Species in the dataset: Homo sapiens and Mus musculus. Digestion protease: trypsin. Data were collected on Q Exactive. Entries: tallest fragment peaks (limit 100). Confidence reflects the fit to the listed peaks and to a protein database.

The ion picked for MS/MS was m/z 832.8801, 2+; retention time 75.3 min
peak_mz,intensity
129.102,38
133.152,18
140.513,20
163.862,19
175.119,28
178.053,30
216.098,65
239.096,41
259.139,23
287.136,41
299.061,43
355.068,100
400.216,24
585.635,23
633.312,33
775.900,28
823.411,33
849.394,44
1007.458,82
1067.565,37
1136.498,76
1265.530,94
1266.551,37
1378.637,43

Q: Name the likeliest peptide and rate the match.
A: SAGALEEGTSEGQLCGR
Confidence in the match: near certain, 99%
Alternative assignments: none in contention

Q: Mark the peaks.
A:
| m/z | ion |
|---|---|
| 175.119 | y1+ |
| 633.312 | y6+ |
| 849.394 | y8+ |
| 1007.458 | y10+ |
| 1136.498 | y11+ |
| 1265.530 | y12+ |
| 1378.637 | y13+ |
| 216.098 | b3+ |
| 287.136 | b4+ |
| 400.216 | b5+ |
| 259.139 | a4+ |

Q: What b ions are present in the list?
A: b3, b4 and b5.